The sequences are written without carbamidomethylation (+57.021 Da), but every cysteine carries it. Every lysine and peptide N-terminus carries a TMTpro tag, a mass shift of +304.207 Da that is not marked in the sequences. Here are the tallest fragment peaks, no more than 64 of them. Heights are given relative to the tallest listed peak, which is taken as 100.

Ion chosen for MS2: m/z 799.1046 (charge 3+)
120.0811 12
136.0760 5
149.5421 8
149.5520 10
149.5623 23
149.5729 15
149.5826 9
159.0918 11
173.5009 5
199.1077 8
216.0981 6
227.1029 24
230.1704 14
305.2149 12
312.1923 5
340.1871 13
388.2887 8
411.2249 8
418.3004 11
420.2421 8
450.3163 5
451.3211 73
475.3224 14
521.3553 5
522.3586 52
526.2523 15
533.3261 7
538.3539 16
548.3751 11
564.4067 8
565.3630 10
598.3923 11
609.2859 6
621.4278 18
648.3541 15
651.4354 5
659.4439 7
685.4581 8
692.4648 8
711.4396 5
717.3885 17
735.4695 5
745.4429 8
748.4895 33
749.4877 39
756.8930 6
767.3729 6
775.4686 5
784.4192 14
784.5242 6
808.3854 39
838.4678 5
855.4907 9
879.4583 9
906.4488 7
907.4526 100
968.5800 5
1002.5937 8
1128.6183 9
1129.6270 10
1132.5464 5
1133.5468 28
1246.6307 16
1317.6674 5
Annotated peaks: 451.3211 -> y_1 +K; 522.3586 -> y_2 +A; 621.4278 -> y_3 +V; 692.4648 -> y_4 +A; 749.4877 -> y_5 +G; 420.2421 -> b_1 +D; 533.3261 -> b_2 +L; 648.3541 -> b_3 +N(deam); 808.3854 -> b_4 +C; 907.4526 -> b_5 +V; 1133.5468 -> b_7 +PE; 1246.6307 -> b_8 +I; 1317.6674 -> b_9 +A; 879.4583 -> a_5; 199.1077 -> int. PE-CO; 227.1029 -> int. PE; 340.1871 -> int. PEI; 411.2249 -> int. PEIA; 526.2523 -> int. PEIAD; 305.2149 -> cleaved tag
Proposed sequence: DLN(deam)CVPEIADTLGAVAK, high
Chemical formula: C92[13C]14H177N21[15N]4O34S | Calculated monoisotopic mass: 2394.2962 Da | Error: -1.7 ppm | Source protein: Protein arginine N-methyltransferase 5 (Prmt5, Q8CIG8) | Protein's organism: Mus musculus | Measured neutral mass: 2394.292 Da

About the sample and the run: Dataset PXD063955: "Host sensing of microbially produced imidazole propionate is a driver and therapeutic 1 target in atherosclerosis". The analysed material came from Mus musculus. Proteolytic enzyme: trypsin. Data were collected with HCD fragmentation on Orbitrap Fusion.